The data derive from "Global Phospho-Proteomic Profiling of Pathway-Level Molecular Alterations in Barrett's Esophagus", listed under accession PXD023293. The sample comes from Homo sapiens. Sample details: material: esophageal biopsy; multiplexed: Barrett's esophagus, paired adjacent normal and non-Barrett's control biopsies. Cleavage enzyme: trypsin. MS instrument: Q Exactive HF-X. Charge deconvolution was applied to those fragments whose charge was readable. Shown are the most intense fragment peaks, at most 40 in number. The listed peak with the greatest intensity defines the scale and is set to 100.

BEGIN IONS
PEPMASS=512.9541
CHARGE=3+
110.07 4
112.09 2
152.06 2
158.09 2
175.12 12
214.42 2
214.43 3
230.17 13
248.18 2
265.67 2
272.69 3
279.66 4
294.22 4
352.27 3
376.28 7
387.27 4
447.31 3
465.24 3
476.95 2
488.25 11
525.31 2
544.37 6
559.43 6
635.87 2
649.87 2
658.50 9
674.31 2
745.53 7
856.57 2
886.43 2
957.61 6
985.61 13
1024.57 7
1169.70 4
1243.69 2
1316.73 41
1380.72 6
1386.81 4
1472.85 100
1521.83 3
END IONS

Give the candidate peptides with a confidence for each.
[TMT6plex]-K[TMT6plex]VSM[Oxidation]EPSER
Confidence in the match: near certain, 98%

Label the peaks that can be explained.
175.12 → y1
488.25 → y4
294.22 → b1++
387.27 → b3++
525.31 → b5++
158.09 → y1-NH3
886.43 → y8-CH4SO
856.57 → b4-CH4SO
985.61 → b5-CH4SO
1169.70 → b7-CH4SO
559.43 → a1
658.50 → a2
745.53 → a3
112.09 → imm. R-NH3
230.17 → intact tag

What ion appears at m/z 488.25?
That peak, m/z 488.25, is y4: the last 4 residues (PSER), charge 1+.

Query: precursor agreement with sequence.
Theoretical m/z 512.9534; mass error +1.4 ppm.

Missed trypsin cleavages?
The number of missed sites is 1: after K1.